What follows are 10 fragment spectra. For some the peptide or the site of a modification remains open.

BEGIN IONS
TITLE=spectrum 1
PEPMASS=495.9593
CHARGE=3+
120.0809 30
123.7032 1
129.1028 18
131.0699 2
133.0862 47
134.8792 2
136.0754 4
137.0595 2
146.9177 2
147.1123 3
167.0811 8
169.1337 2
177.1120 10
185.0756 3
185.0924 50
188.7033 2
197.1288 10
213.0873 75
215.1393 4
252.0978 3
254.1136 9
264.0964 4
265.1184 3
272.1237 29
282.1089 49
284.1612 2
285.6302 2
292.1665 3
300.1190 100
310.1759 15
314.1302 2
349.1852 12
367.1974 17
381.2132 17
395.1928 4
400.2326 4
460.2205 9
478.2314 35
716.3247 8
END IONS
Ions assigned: nothing assigned
Proposed peptides: no reliable match

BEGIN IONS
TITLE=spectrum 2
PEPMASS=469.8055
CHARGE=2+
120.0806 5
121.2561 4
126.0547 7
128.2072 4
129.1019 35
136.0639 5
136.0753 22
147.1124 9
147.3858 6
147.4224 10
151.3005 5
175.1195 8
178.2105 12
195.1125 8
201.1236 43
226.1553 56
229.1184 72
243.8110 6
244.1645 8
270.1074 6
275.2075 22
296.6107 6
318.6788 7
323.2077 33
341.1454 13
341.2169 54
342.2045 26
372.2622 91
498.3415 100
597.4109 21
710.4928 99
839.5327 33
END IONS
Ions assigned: 175.1195 (y(1) +R), 498.3415 (y(4) +PLL), 597.4109 (y(5) +V), 710.4928 (y(6) +L), 839.5327 (y(7) +E), 229.1184 (b(2) +VE), 342.2045 (b(3) +L), 201.1236 (a(2))
Proposed peptides: {"VELVPLLR": "90%"}
Calculated mass: 937.5961 Da

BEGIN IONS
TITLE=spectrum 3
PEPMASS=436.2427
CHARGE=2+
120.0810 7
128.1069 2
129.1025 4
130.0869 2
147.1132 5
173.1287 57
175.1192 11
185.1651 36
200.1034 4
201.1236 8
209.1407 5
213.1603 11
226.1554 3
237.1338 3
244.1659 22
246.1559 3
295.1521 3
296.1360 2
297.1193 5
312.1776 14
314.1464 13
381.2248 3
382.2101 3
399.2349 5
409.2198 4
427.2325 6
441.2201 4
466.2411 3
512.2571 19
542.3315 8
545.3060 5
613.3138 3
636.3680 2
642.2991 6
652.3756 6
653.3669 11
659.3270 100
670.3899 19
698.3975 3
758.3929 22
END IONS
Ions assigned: 175.1192 (y(1) +R), 312.1776 (y(2) +H), 441.2201 (y(3) +E), 512.2571 (y(4) +A), 659.3270 (y(5) +F), 758.3929 (y(6) +V), 213.1603 (b(2) +IV), 295.1521 (y(2)-17), 642.2991 (y(5)-17), 185.1651 (a(2)), 427.2325 (p-18(2+)), 120.0810 (F immonium)
Proposed peptides: {"IVFAEHR": "85%", "LVFAEHR": "10%"}
I/L variants: identical fragment masses.
Calculated mass: 870.4712 Da

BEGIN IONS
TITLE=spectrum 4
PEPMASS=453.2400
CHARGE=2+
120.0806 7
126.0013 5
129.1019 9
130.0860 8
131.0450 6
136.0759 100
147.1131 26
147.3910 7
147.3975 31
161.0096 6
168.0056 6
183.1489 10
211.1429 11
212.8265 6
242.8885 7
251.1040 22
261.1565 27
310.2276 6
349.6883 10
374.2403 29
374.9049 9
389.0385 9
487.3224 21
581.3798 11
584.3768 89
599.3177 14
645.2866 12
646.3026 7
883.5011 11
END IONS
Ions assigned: nothing assigned
Proposed peptides: none found

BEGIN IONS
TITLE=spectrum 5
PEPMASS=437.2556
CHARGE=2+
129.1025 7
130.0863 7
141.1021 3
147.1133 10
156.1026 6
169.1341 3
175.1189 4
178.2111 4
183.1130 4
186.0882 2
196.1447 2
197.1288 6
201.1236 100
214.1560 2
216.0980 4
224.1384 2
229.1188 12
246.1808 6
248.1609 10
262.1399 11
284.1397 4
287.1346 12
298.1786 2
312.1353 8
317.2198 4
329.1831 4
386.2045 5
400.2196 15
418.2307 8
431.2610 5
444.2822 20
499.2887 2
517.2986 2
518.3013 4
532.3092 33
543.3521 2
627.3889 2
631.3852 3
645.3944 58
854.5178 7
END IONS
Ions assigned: 147.1133 (y(1) +K), 246.1808 (y(2) +V), 317.2198 (y(3) +A), 431.2610 (y(4) +N), 532.3092 (y(5) +T), 645.3944 (y(6) +I), 229.1188 (b(2) +DL), 129.1025 (y(1)-18), 130.0863 (y(1)-17), 627.3889 (y(6)-18), 201.1236 (a(2)), 186.0882 (int(NA)), 216.0980 (int(TN)), 287.1346 (int(TNA)), 329.1831 (int(ITN)), 386.2045 (int(TNAV)), 400.2196 (int(ITNA))
Proposed peptides: {"DLITNAVK": "95%"}
Calculated mass: 872.4967 Da

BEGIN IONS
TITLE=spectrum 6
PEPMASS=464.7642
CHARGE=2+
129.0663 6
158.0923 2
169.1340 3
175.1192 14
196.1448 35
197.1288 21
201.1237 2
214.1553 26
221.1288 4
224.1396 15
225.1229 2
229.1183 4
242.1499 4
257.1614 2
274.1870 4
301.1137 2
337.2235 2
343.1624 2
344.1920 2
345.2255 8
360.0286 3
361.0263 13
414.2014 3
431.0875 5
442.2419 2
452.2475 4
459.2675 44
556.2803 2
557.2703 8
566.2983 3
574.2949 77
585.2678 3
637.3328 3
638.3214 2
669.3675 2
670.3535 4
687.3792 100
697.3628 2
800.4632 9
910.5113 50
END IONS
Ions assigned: 175.1192 (y(1) +R), 274.1870 (y(2) +V), 345.2255 (y(3) +A), 459.2675 (y(4) +N), 574.2949 (y(5) +D), 687.3792 (y(6) +I), 344.1920 (y(6)(2+)), 800.4632 (y(7) +I), 242.1499 (b(2) +QI), 158.0923 (y(1)-17), 257.1614 (y(2)-17), 442.2419 (y(4)-17), 556.2803 (y(5)-18), 557.2703 (y(5)-17), 669.3675 (y(6)-18), 670.3535 (y(6)-17), 224.1396 (b(2)-18), 225.1229 (b(2)-17), 337.2235 (b(3)-18), 452.2475 (b(4)-18), 566.2983 (b(5)-18), 637.3328 (b(6)-18), 638.3214 (b(6)-17), 214.1553 (a(2)), 201.1237 (int(ID-28)), 229.1183 (int(ID)), 301.1137 (int(DNA)), 343.1624 (int(IDN)), 414.2014 (int(IDNA))
Proposed peptides: {"QIIDNAVR": "99%"}
Calculated mass: 927.5138 Da

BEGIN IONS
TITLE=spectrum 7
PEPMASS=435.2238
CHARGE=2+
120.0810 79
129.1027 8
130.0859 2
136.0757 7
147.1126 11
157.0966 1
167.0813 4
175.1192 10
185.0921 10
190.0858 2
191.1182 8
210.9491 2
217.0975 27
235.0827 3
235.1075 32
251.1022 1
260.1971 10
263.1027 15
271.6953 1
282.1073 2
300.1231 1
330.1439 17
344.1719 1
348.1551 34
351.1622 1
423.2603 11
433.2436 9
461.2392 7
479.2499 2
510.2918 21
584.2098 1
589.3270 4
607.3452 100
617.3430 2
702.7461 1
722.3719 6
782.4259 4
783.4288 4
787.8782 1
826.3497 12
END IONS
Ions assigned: 147.1126 (y(1) +K), 260.1971 (y(2) +L), 423.2603 (y(3) +Y), 510.2918 (y(4) +S), 607.3452 (y(5) +P), 722.3719 (y(6) +D), 263.1027 (b(2) +FD), 129.1027 (y(1)-18), 130.0859 (y(1)-17), 235.1075 (a(2)), 157.0966 (int(PS-28)), 167.0813 (int(PS-18)), 185.0921 (int(PS)), 251.1022 (int(SY)), 330.1439 (int(PSY-18)), 348.1551 (int(PSY)), 461.2392 (int(PSYL)), 120.0810 (F immonium), 136.0757 (Y immonium)
Proposed peptides: {"FDPSYLK": "95%"}
Calculated mass: 868.4331 Da

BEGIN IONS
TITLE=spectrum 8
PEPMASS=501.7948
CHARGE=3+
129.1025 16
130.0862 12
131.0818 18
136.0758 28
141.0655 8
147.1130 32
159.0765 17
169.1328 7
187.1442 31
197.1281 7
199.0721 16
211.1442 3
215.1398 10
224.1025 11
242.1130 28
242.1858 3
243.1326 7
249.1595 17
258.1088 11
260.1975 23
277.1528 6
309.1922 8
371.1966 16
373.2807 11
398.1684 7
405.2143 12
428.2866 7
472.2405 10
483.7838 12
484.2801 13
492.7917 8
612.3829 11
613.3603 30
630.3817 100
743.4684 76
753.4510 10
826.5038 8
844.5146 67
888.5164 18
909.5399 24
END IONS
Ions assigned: nothing assigned
Proposed peptides: none found

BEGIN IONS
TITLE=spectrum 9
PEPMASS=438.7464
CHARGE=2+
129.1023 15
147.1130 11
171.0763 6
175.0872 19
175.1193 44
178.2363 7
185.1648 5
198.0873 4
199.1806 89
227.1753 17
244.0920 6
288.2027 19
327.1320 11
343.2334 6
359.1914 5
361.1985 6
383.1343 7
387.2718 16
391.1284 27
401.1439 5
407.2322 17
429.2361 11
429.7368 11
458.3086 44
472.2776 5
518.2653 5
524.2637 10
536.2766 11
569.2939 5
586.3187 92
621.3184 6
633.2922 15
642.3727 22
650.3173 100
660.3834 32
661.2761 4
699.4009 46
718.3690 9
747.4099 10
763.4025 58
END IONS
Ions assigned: 147.1130 (y(1) +K), 407.2322 (y(3) +M(ox)L), 536.2766 (y(4) +E), 650.3173 (y(5) +N), 763.4025 (y(6) +L), 227.1753 (b(2) +LL), 129.1023 (y(1)-18), 343.2334 (y(3)-64), 472.2776 (y(4)-64), 518.2653 (y(4)-18), 586.3187 (y(5)-64), 633.2922 (y(5)-17), 699.4009 (y(6)-64), 199.1806 (a(2)), 429.7368 (p-18(2+)), 391.1284 (int(NEM(ox)))
Proposed peptides: {"LLNEM(ox)LK": "85%", "IINEM(ox)IK": "10%"}
I/L variants: identical fragment masses.
Calculated mass: 875.4786 Da

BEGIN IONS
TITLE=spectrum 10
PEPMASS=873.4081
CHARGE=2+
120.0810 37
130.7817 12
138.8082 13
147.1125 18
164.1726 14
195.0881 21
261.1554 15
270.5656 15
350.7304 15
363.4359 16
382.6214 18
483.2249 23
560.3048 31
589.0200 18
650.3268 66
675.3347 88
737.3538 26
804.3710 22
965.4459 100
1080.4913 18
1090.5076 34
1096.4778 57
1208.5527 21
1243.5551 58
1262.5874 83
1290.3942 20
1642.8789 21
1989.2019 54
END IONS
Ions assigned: nothing assigned
Proposed peptides: no peptide assigned

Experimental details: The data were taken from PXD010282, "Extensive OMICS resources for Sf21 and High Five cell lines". The study's record names Spodoptera frugiperda and Trichoplusia ni. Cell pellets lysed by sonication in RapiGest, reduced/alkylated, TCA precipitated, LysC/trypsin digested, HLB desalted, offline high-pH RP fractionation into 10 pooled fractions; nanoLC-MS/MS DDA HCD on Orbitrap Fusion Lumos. The peptides result from digestion with trypsin. Processing: isotope clusters collapsed and converted to charge 1; other peaks left as measured.